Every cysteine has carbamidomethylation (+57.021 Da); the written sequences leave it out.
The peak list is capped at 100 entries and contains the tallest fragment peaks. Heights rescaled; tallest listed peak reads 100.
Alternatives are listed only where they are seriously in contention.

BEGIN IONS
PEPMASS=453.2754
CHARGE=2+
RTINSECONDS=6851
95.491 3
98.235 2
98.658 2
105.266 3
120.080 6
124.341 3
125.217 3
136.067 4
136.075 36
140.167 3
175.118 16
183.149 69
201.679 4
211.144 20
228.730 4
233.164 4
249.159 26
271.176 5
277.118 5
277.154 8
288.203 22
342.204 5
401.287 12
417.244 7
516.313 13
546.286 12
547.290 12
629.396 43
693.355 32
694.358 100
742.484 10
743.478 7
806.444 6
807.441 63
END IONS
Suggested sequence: YLLDLLR, probability 50%; else YILDLLR, probability 50%
The sequence fits with Ile and with Leu.
Measured neutral mass: 904.536 Da
Ions assigned for the leading candidate:
136.075,imm(Y)
175.118,y1
249.159,a2
271.176,y2-NH3
277.154,b2
288.203,y2
342.204,internal-LLD
401.287,y3
516.313,y4
629.396,y5
742.484,y6

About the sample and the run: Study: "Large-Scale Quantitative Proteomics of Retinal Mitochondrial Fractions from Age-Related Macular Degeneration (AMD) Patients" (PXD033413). Sample: Homo sapiens. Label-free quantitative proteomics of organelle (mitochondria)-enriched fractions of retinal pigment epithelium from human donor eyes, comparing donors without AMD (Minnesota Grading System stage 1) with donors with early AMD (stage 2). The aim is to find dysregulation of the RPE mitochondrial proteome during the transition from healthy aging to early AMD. Digested with trypsin. The instrument was Orbitrap Fusion Lumos.